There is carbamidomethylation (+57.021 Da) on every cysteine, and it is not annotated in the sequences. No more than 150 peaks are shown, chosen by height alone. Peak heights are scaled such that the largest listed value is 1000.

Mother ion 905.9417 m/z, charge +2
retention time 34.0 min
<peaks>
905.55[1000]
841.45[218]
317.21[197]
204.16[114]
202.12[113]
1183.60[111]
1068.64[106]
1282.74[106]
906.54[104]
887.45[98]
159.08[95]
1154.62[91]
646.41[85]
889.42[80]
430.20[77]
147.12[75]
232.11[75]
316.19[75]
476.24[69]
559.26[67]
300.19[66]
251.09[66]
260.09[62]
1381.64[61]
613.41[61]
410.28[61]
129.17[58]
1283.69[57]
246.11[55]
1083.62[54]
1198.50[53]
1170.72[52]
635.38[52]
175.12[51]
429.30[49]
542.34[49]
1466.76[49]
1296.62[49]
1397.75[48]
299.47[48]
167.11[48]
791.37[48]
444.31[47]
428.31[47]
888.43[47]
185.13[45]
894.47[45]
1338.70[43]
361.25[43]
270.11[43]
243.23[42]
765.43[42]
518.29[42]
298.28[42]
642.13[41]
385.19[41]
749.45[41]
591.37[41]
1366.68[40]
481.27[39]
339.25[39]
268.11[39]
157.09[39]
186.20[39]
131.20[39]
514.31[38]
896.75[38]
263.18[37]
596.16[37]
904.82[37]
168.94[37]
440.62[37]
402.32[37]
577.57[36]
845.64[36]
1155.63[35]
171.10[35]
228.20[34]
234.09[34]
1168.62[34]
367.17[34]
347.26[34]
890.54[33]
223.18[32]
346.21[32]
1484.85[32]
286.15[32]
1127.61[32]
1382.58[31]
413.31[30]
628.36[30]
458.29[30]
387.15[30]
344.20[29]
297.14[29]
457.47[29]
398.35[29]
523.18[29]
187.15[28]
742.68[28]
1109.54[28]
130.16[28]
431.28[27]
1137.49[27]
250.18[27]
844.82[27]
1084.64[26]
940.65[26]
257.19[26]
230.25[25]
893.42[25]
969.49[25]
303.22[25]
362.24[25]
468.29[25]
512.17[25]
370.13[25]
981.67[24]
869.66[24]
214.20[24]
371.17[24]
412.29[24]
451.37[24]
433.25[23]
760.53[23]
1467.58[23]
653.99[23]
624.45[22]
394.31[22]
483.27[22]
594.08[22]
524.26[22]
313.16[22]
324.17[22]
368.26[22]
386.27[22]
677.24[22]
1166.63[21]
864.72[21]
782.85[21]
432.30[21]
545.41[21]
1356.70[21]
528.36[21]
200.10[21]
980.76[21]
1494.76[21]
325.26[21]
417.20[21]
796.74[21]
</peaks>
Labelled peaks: 147.12: y_1, 159.08: b_2, 202.12: a_3, 204.16: y_2, 230.25: b_3, 300.19: y_3-17, 317.21: y_3, 613.41: y_6, 628.36: b_7, 765.43: b_8, 1183.60: y_12, 1198.50: b_13, 1296.62: y_13, 1366.68: b_15, 1397.75: y_14, 1484.85: y_15, 1494.76: b_16
Sequence: SAAPSTLDSSSTAPAQLGK plus a sodium ion in place of a proton (+21.982 Da), site not determined 0.90
Species: Homo sapiens

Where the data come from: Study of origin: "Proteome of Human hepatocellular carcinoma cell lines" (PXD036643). The sample was sourced from Homo sapiens. Cells lysed in T-PER with sonication, FASP trypsin digestion, high-pH reversed-phase tip fractionation into six fractions; nanoLC C18 80-min gradient on Orbitrap Fusion Lumos, DDA with HCD and ion-trap MS2. Protein digestion was performed with trypsin. Acquired with HCD fragmentation. Fragments were measured at unit resolution, so match them within 0.5 m/z.